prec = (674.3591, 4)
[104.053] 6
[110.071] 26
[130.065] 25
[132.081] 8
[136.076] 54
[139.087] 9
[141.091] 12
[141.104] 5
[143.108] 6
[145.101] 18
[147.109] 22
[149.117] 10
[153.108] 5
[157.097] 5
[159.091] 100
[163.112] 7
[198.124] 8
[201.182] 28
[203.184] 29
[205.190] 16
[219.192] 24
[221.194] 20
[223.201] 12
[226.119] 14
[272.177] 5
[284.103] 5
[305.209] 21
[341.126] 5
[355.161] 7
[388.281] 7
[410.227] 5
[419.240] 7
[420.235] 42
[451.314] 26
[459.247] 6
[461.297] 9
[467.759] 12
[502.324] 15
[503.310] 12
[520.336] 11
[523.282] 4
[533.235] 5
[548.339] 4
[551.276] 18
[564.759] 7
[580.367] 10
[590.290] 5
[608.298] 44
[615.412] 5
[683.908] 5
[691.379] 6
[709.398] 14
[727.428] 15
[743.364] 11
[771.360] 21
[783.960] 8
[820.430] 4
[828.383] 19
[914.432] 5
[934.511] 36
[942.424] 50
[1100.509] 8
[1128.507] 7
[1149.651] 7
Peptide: [iTRAQ8plex]-DMGYGNWISK[iTRAQ8plex]PQEEK[iTRAQ8plex]
Confidence: 99%
Calculated monoisotopic mass: 2693.4251 Da | Mass error: -6.6 ppm | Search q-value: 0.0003 | Order not shown by the fragments: P11-Q12
Ion assignments:
immonium W: 159.091
immonium Y: 136.076
b6: 942.424
b3: 608.298
b1: 420.235
y5: 934.511
y1: 451.314
b4: 771.360
whole tag: 305.209
b5: 828.383
b2: 551.276
internal-SK[iTRAQ8plex]-H2O: 502.324
y7^2+: 727.428
internal-PQ: 226.119
y3: 709.398
y5^2+: 467.759
internal-SK[iTRAQ8plex]: 520.336
a4: 743.364
y8^2+: 783.960
internal-PQ-CO: 198.124
a7: 1100.509
internal-PQE: 355.161
b7: 1128.507
y5-NH3^2+: 459.247
immonium M: 104.053
a6: 914.432
y4-H2O^2+: 410.227
b3-H2O: 590.290
y6^2+: 683.908
y4-NH3: 820.430
a2: 523.282

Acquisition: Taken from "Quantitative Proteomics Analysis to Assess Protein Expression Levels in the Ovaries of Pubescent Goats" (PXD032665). The sample derives from Capra hircus. Conditions of this sample: strain: Anhui white goat; material: ovary; itraq mix: prepubertal and pubertal ovaries. Digest: trypsin. Measurements were performed with Q Exactive HF as the instrument.